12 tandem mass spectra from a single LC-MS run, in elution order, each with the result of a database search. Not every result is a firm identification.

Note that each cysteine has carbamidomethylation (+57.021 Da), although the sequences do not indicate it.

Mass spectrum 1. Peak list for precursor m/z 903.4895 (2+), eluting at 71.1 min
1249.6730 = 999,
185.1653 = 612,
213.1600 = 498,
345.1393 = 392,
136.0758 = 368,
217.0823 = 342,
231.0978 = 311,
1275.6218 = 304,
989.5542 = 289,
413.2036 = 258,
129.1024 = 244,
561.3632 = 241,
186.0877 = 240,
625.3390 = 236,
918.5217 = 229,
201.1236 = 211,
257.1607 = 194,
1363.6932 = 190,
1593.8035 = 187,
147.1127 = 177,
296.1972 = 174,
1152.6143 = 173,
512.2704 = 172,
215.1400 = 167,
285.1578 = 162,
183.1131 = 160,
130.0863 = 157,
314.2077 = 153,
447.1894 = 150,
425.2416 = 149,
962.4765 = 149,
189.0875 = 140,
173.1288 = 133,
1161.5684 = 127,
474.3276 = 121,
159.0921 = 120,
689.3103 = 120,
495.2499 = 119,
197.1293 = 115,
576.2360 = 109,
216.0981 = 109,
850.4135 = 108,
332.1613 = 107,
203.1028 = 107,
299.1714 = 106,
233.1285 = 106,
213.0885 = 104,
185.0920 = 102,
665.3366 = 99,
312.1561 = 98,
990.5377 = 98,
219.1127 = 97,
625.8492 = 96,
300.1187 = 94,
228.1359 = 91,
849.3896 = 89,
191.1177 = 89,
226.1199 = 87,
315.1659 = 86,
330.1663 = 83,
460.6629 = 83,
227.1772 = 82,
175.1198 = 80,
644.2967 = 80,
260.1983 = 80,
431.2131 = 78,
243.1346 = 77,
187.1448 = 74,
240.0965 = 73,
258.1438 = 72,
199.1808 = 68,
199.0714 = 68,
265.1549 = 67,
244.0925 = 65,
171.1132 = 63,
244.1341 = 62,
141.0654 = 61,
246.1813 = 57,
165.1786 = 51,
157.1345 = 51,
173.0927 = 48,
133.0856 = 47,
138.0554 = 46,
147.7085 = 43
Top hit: IVTENPYADEISTLLK [probable, 90%]
Bond coverage: 11 of 15
Peak identities: 129.10 = y1-H2O, 130.09 = y1-NH3, 136.08 = Y immonium, 147.11 = y1, 185.17 = a2, 213.16 = b2, 260.20 = y2, 296.20 = b3-H2O, 312.16 = int VTE-H2O, 314.21 = b3, 330.17 = int VTE, 332.16 = int PYA, 345.14 = int TEN, 425.24 = b4-H2O, 431.21 = int EIST, 447.19 = int PYAD, 474.33 = y4, 561.36 = y5, 625.34 = y11++, 689.31 = int PYADEI, 918.52 = y8, 989.55 = y9, 1152.61 = y10, 1249.67 = y11, 1363.69 = y12, 1593.80 = y14

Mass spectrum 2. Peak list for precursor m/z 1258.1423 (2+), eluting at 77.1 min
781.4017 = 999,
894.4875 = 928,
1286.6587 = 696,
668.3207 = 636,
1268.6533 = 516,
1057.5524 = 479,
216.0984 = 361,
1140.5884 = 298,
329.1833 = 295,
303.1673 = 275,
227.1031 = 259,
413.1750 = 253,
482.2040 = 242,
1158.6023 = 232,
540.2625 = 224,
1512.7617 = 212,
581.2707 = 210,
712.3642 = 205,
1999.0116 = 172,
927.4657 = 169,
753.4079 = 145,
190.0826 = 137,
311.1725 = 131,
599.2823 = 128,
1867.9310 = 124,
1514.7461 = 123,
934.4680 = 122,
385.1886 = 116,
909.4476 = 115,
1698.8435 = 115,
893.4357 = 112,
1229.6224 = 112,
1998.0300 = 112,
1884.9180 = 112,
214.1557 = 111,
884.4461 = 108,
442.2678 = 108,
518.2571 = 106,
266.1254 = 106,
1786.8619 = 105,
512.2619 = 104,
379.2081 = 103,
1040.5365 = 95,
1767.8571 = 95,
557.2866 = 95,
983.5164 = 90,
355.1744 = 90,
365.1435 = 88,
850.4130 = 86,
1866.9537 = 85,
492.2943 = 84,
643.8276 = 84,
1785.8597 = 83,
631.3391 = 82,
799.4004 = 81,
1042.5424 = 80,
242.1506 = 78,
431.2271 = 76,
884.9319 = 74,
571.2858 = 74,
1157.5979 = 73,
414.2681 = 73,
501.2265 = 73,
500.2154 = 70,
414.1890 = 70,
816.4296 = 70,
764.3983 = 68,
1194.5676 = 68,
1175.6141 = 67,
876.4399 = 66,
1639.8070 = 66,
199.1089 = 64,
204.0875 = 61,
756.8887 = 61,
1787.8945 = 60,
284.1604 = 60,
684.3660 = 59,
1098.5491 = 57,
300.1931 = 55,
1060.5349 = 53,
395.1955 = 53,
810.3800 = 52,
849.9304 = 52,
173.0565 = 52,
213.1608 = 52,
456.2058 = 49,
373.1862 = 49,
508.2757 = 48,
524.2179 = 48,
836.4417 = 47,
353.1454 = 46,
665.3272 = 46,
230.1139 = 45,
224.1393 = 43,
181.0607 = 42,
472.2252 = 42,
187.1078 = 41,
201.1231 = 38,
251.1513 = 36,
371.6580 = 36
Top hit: MSALHQIIYTQPEWSVLSQIGN [secure, 99%]
Bond coverage: 15 of 21
Peak identities: 173.06 = y2-NH3, 187.11 = int SV, 190.08 = y2, 199.11 = int PE-CO, 201.12 = int LS, 213.16 = int VL, 214.16 = int QI-CO, 216.10 = int SQ, 227.10 = int PE, 230.11 = int TQ, 242.15 = int QI, 251.15 = int LH, 266.13 = int HQ, 300.19 = int SVL, 303.17 = y3, 311.17 = int LSQ-H2O, 329.18 = int LSQ, 355.17 = int WSV-H2O, 373.19 = int WSV, 379.21 = int LHQ, 385.19 = b4-H2O, 431.23 = y4, 442.27 = int LSQI, 492.29 = int LHQI, 500.22 = int PEWS, 501.23 = y5-NH3, 518.26 = y5, 540.26 = b5, 599.28 = int PEWSV, 631.34 = y6, 643.83 = b11++, 668.32 = b6, 712.36 = int PEWSVL, 753.41 = a7, 756.89 = b13++, 781.40 = b7, 849.93 = b14++, 884.45 = b15-H2O++, 884.93 = b15-NH3++, 893.44 = b15++, 894.49 = b8, 934.47 = b16-NH3++, 1040.54 = b9-NH3, 1057.55 = b9, 1098.55 = b19-NH3++, 1140.59 = b10-H2O, 1158.60 = b10, 1229.62 = y11, 1268.65 = b11-H2O, 1286.66 = b11, 1512.76 = b13, 1698.84 = b14, 1767.86 = b15-H2O, 1785.86 = b15, 1786.86 = b15 iso1, 1866.95 = b16-H2O, 1867.93 = b16-NH3, 1884.92 = b16, 1998.03 = b17

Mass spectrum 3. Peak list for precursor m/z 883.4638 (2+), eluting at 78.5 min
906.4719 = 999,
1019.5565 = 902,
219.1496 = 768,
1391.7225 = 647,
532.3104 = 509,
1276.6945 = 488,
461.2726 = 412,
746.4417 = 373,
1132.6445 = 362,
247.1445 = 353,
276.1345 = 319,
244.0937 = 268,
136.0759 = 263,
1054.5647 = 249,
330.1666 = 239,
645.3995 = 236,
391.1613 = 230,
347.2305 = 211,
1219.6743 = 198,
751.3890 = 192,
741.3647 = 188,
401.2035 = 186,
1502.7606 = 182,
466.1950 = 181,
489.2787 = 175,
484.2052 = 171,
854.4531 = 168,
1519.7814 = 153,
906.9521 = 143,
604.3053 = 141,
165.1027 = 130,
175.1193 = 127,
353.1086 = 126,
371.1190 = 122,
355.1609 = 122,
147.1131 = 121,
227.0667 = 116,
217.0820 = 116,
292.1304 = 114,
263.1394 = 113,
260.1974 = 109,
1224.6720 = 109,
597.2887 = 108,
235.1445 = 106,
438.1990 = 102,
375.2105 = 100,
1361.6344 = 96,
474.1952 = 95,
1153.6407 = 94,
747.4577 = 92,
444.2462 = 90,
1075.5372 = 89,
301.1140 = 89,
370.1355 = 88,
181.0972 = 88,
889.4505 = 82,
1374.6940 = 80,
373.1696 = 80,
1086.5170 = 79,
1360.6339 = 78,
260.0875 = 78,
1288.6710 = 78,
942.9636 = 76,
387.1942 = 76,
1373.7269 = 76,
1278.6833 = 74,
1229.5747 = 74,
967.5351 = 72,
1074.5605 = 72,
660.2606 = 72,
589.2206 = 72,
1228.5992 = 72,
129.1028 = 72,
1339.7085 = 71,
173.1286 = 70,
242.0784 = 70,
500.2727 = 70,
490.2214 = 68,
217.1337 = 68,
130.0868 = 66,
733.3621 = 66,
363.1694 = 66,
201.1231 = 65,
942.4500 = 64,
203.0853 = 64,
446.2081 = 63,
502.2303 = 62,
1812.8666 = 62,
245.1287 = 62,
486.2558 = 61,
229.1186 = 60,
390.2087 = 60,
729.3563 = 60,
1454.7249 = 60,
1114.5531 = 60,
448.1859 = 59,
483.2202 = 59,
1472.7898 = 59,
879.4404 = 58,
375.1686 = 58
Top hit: VFQDGSLLCTLANSLK [secure, 99%]
Bond coverage: 14 of 15
Peak identities: 129.10 = y1-H2O, 130.09 = y1-NH3, 147.11 = y1, 173.13 = int SL-CO, 201.12 = int SL, 219.15 = a2, 242.08 = int DGS-H2O, 244.09 = int QD, 247.14 = b2, 260.09 = int DGS, 260.20 = y2, 276.13 = int FQ, 301.11 = int QDG, 347.23 = y3, 373.17 = int DGSL, 375.17 = int LCT, 391.16 = int FQD, 444.25 = y4-NH3, 446.21 = int CTLA, 448.19 = int FQDG, 461.27 = y4, 532.31 = y5, 645.40 = y6, 729.36 = b7-H2O, 746.44 = y7, 751.39 = y14-H2O++, 889.45 = y8-NH3, 906.47 = y8, 1019.56 = y9, 1132.64 = y10, 1219.67 = y11, 1276.69 = y12, 1374.69 = y13-NH3, 1391.72 = y13, 1502.76 = y14-NH3, 1519.78 = y14

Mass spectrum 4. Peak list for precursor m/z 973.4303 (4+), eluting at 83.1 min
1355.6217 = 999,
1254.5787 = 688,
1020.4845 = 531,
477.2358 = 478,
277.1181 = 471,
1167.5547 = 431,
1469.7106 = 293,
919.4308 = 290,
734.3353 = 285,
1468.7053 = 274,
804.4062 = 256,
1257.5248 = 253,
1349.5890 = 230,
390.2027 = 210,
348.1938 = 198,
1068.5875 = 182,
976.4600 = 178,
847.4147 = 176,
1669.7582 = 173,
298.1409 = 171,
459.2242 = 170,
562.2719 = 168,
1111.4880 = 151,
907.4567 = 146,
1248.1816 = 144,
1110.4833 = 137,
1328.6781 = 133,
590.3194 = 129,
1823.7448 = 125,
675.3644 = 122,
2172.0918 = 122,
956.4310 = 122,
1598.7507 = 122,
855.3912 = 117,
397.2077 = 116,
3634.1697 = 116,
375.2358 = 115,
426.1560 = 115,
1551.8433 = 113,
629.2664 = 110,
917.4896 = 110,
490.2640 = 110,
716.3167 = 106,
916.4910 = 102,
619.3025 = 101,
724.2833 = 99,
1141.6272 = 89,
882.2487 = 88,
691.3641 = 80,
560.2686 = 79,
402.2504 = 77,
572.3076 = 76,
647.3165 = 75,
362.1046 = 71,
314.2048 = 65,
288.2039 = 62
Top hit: SHTAEDTLTDEGVVDVPEAVMDDIDEEELDEDISR at M+2 [probable, 90%]
Bond coverage: 12 of 34
Peak identities: 298.14 = int PEA, 362.10 = int MDD, 375.24 = y3, 397.21 = int VPEA, 490.26 = y4, 619.30 = y5, 629.27 = b12++, 716.32 = y6-H2O, 724.28 = b7-H2O, 734.34 = y6, 847.41 = y7, 855.39 = b8, 956.43 = b9, 976.46 = y8, 1110.48 = y19++, 1257.52 = b12, 1349.59 = y11, 1669.76 = b16, 1823.74 = y15

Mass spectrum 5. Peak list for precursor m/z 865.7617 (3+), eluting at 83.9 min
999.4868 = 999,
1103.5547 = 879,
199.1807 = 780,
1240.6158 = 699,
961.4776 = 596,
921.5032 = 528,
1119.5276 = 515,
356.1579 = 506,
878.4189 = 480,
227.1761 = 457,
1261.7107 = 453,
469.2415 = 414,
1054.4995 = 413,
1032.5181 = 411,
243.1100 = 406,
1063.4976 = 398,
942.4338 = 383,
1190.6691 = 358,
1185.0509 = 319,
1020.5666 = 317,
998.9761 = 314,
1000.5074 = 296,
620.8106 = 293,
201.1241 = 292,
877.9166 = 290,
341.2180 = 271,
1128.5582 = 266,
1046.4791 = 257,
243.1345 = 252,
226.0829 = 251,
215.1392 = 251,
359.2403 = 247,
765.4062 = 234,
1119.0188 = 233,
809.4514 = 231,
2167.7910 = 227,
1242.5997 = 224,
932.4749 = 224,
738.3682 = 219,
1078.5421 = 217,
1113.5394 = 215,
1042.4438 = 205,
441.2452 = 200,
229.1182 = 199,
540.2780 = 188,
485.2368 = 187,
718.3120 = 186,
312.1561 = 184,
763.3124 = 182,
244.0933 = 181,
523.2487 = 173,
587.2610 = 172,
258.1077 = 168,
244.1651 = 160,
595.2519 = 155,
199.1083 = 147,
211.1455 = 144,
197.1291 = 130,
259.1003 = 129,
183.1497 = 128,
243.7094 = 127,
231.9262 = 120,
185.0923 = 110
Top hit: LLNQELEFETHHAAYFYEAIR at M+1 [uncertain, 45%]; or LLNQ(deam)ELEFETHHAAYFYEAIR [uncertain, 40%]; or LLN(deam)QELEFETHHAAYFYEAIR [outside chance, 10%]
Peak identities, taking the likeliest candidate: 199.18 = a2, 227.18 = b2, 341.22 = b3, 359.24 = y3, 485.24 = int LNQE, 620.81 = y10++, 877.92 = y14++, 878.42 = y14++ iso1, 942.43 = y15++, 961.48 = y7, 998.98 = y16++, 1032.52 = y8, 1054.50 = y17-H2O++, 1063.50 = y17++, 1103.55 = y9, 1119.02 = y18-NH3++, 1119.53 = y18-NH3++ iso1, 1240.62 = y10

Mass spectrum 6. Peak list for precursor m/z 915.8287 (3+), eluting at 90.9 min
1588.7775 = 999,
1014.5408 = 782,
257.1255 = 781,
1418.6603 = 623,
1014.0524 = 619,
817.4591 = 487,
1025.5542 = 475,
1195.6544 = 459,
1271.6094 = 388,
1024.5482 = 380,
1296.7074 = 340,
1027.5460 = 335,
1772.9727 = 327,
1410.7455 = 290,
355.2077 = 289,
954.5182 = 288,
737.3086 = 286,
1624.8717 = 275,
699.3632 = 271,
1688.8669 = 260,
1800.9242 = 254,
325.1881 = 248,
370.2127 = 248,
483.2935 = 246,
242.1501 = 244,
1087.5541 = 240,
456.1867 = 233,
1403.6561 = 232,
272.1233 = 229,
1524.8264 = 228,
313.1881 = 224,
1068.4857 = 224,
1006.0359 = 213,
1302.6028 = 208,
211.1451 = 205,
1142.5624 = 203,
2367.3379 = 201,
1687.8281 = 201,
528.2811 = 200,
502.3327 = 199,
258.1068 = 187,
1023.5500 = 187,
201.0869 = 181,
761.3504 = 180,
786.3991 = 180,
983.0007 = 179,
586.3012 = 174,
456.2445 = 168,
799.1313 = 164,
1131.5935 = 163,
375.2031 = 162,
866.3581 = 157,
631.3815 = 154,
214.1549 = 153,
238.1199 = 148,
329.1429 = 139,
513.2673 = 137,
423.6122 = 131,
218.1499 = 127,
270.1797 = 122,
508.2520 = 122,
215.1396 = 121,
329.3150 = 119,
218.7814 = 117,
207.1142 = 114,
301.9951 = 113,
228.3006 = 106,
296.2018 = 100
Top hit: GAQLLSFPSAFTLNTGLAHWETLLR at M+2 [secure, 98%]
Bond coverage: 14 of 24
Peak identities: 242.15 = int GLA, 257.13 = b3, 313.19 = int AQL, 370.21 = b4, 483.29 = b5, 502.33 = y4, 631.38 = y5, 817.46 = y6, 954.52 = y7, 1014.05 = y18++, 1025.55 = y8, 1087.55 = y19++, 1195.65 = y10, 1296.71 = y11, 1410.75 = y12, 1588.78 = b16-NH3, 1624.87 = y14

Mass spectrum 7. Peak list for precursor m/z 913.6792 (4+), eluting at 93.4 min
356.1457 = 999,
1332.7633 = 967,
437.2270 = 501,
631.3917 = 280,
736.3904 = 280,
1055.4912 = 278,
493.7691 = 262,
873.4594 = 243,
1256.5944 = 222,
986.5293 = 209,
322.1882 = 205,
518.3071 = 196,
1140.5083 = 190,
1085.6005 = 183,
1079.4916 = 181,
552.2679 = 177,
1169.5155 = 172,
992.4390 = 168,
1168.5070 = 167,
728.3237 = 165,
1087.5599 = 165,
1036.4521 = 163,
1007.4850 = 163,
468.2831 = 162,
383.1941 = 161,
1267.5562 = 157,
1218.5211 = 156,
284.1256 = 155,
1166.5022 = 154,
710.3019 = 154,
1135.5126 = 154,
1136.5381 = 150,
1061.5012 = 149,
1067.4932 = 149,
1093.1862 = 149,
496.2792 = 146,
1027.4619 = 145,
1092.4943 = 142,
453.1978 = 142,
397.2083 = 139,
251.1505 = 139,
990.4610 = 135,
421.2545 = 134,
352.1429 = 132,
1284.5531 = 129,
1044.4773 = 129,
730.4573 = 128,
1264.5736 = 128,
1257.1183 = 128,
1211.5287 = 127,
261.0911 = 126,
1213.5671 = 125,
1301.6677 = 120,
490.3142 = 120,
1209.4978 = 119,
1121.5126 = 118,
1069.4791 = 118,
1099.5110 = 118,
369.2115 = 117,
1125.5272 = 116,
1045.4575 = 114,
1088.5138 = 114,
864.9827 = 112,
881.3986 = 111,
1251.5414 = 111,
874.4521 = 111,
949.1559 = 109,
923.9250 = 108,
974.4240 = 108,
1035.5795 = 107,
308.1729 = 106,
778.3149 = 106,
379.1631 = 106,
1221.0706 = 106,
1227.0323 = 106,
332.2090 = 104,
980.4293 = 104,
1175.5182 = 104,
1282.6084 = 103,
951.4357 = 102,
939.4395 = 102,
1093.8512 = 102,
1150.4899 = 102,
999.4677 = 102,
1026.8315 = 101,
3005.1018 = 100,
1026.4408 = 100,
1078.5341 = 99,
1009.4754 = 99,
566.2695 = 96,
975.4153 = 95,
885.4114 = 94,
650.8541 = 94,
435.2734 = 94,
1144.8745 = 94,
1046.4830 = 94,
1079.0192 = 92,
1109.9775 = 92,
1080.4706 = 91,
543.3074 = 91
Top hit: not identified

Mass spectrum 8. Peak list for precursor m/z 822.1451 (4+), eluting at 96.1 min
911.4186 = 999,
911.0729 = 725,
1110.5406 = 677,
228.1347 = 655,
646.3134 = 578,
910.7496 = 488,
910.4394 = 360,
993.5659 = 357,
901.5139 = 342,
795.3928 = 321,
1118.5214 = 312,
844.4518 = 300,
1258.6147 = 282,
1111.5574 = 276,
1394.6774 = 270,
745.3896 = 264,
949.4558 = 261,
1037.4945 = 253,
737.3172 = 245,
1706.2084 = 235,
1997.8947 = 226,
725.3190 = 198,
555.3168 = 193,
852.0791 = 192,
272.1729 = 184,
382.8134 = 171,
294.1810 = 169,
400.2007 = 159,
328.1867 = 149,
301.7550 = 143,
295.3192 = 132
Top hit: DVLNLPMEHYASMLFEHFSLDSGATNAFK at M+1 [probable, 90%]
Bond coverage: 7 of 28
Peak identities: 294.18 = y2, 328.19 = b3, 555.32 = b5, 795.39 = y8, 910.75 = y24+++, 1110.54 = y11, 1118.52 = y20++, 1394.68 = y13

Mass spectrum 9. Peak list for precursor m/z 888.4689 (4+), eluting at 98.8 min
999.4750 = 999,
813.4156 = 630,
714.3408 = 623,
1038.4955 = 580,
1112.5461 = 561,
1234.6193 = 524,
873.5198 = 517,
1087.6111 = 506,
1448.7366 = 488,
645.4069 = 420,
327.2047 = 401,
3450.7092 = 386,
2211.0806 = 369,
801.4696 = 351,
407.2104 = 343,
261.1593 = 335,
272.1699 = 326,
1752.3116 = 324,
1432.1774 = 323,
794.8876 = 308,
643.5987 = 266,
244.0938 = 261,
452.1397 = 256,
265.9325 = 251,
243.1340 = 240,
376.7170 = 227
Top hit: RDLEEAVADLFSQNLIYKPIPVFLMDNEAAK at M+1 [uncertain, 60%]; or none of these [uncertain, 40%]
Peak identities: 243.13 = int LE, 244.09 = int NE, 261.16 = int LF, 407.21 = b7++, 714.34 = b6, 794.89 = b14++, 813.42 = b7, 999.48 = b9, 1038.50 = y9, 1234.62 = y11

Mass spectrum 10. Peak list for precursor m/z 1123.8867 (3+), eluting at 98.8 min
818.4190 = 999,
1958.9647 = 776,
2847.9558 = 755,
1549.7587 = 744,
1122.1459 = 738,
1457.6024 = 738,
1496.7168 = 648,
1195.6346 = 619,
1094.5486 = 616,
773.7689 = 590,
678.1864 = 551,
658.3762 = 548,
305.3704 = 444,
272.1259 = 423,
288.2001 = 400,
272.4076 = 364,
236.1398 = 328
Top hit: DGVPLSMGGLYHAIFSDLGDQTYLCQLEIR at M+1 [uncertain, 45%]; or DGVPLSMGGLYHAIFSDLGDQ(deam)TYLCQLEIR [outside chance, 10%]; or none of these [uncertain, 45%]
Peak identities, taking the likeliest candidate: 272.13 = b3, 288.20 = y2, 658.38 = y5, 818.42 = y6, 1094.55 = y8, 1195.63 = y9

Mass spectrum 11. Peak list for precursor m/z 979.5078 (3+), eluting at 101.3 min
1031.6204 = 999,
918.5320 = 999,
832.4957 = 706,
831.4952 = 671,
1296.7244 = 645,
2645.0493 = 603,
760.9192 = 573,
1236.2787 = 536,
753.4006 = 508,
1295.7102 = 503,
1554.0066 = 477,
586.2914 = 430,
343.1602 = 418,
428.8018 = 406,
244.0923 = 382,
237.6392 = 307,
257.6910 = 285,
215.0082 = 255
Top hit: EVLNEVADLADMNPQTYLSPFLDVIK at M+2 [uncertain, 55%]; or none of these [uncertain, 45%]
Peak identities: 343.16 = int NEV, 760.92 = y13++, 831.50 = y7, 832.50 = y7 iso1, 918.53 = y8, 1031.62 = y9, 1295.71 = y11, 1296.72 = y11 iso1

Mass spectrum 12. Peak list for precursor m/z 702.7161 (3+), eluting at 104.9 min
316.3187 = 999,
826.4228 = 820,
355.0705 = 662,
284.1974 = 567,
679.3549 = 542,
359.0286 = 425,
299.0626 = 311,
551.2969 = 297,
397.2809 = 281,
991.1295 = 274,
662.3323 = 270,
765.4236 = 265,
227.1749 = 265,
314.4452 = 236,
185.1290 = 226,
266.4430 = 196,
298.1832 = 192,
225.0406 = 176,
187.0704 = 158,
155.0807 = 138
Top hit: GIILIGEIGGSAEEEAAAYLK at M+2 [uncertain, 60%]; or ALLELQLGAEELFQTFQR [outside chance, 15%]; or none of these [outside chance, 25%]
Peak identities, taking the likeliest candidate: 284.20 = b3, 397.28 = b4, 765.42 = y7

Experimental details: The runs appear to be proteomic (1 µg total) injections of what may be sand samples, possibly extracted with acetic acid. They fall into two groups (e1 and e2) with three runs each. Protease for the digest: trypsin. The spectra were recorded with HCD fragmentation.